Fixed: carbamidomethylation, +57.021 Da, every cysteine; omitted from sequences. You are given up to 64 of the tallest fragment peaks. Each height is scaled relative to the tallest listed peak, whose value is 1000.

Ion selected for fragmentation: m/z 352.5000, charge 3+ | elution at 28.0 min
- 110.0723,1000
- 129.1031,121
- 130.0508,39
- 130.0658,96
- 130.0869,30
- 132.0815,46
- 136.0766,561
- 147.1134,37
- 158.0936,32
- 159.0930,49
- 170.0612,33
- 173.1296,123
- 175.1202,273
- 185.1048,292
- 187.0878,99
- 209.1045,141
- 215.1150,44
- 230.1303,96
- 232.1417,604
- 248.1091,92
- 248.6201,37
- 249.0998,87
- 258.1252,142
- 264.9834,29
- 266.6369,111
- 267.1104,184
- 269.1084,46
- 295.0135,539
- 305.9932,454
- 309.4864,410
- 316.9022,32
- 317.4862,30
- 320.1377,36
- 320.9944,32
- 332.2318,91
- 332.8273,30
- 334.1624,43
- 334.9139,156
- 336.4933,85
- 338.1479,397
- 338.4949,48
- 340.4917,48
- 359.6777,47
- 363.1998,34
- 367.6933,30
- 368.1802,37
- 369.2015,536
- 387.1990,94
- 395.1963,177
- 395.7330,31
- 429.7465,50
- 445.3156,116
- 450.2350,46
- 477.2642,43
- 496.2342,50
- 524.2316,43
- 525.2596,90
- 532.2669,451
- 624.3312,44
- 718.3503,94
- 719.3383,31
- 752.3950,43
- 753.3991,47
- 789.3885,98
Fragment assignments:
  175.1202 y1
  232.1417 y2
  369.2015 y3
  185.1048 y3^2+
  532.2669 y4
  266.6369 y4^2+
  718.3503 y5
  359.6777 y5^2+
  789.3885 y6
  395.1963 y6^2+
  309.4864 y7^3+
  130.0508 b1
  267.1104 b2
  338.1479 b3
  524.2316 b4
  158.0936 y1-NH3
  215.1150 y2-NH3
  258.1252 y4-NH3^2+
  249.0998 b2-H2O
  320.1377 b3-H2O
  496.2342 a4
  209.1045 internal-HA
  110.0723 Imm-H
  136.0766 Imm-Y
  159.0930 Imm-W
Proposed peptides:
#1 [+42.0106]-SHAWYHGR - 99%
Molecular formula: C48H62N16O12
Monoisotopic mass: 1054.4733 Da
Mass error: +4.6 ppm
Matched intensity: 65%
Bonds covered: 7 of 7
Precursor neutral mass: 1054.478 Da
Residues whose order the peaks leave open: none

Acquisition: The analysed material came from Homo sapiens. Enzyme: trypsin. Note that fragmentation was by HCD.